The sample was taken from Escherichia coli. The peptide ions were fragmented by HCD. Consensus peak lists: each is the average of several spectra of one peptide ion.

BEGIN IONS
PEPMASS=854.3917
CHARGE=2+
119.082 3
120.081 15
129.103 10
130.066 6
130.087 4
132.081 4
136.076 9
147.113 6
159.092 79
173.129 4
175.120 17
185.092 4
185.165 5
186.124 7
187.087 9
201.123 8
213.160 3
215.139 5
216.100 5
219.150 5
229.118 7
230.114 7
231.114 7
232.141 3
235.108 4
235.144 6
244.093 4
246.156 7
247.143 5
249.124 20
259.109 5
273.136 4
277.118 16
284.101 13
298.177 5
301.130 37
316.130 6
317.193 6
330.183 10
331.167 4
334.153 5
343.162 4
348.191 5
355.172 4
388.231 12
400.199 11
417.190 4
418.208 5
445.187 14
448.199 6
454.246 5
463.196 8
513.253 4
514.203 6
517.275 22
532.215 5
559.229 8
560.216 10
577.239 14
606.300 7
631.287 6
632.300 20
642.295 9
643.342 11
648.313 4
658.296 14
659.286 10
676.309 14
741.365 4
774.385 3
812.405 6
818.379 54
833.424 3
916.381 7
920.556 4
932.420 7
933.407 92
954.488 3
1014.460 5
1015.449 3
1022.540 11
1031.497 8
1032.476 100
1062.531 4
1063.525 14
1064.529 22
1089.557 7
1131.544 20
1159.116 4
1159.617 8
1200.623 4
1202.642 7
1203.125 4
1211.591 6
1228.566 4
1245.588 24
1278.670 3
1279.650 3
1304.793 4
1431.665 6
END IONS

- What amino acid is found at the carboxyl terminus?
  Arginine (R).

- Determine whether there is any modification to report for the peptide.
  Yes. What should be reported: deamidation on N7.

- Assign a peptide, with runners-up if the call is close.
  EFWNVVN[Deamidated]WDEAAAR
Confidence: confident, 99%

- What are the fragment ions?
  F immonium 120.081; W immonium 159.092; y1+ 175.120; y2+ 246.156; a2+ 249.124; b2-H2O+ 259.109; internal WN-CO 273.136; b2+ 277.118; internal WN 301.130; y3+ 317.193; internal FW 334.153; internal EAAA 343.162; y4+ 388.231; internal WNV 400.199; b3-H2O+ 445.187; internal FWN 448.199; b3+ 463.196; y5+ 517.275; b4-H2O+ 559.229; b4-NH3+ 560.216; b4+ 577.239; y6+ 632.300; a5+ 648.313; b5-H2O+ 658.296; b5-NH3+ 659.286; b5+ 676.309; y7+ 818.379; y8-NH3+ 916.381; y8+ 933.407; y9-H2O+ 1014.460; y9-NH3+ 1015.449; y9+ 1032.476; y10+ 1131.544; y11-NH3+ 1228.566; y11+ 1245.588; y12+ 1431.665

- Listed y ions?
  y1, y2, y3, y4, y5, y6, y7, y8, y9, y10, y11 and y12.